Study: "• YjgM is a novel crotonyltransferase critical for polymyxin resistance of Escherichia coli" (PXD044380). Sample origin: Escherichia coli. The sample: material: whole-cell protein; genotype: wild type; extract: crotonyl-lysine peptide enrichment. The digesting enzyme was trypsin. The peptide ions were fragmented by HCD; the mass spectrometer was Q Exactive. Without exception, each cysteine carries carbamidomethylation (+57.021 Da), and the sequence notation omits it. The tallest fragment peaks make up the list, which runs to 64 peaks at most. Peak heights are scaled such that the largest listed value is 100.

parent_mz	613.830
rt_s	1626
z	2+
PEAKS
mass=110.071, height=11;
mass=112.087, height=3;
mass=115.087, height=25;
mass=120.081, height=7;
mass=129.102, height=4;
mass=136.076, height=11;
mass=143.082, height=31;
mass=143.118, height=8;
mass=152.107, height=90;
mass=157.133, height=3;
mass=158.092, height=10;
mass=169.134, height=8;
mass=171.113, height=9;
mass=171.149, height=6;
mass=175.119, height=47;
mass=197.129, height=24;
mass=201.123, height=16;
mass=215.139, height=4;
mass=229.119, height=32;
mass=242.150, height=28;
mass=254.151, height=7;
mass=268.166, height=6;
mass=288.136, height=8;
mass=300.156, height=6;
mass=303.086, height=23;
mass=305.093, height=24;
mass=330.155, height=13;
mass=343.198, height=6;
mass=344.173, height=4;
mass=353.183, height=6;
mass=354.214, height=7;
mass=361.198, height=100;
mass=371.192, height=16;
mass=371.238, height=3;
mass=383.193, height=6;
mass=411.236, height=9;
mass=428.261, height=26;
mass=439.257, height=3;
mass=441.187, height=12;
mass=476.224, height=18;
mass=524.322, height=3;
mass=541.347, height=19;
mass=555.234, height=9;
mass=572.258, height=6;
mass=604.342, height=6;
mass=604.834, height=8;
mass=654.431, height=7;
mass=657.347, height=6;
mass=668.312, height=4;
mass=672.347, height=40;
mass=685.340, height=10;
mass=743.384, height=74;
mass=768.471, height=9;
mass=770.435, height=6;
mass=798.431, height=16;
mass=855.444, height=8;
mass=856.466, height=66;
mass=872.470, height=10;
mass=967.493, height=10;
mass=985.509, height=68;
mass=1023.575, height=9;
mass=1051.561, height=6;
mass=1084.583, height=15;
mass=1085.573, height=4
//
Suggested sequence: AAVELAK[+68.0262]DWR 0.99
Formula: C56H87N15O16; Calculated mass: 1225.6455 Da; Bonds covered: 8 of 9; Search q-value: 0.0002; Organism: Escherichia coli; Measured neutral mass: 1225.645 Da; Stretches of unproven order: none
Ions assigned:
immonium R-NH3: 112.087
a2: 115.087
b2: 143.082
internal AV-CO: 143.118
y1-NH3: 158.092
internal AV: 171.113
y1: 175.119
internal VE-CO: 201.123
internal VE: 229.119
b3: 242.150
internal AK[+68.0262]: 268.166
internal AVE: 300.156
a4: 343.198
y2-NH3: 344.173
b4-H2O: 353.183
y2: 361.198
b4: 371.192
internal AK[+68.0262]D: 383.193
y3: 476.224
y4: 672.347
y5: 743.384
y6: 856.466
y7-H2O: 967.493
y7: 985.509
y8: 1084.583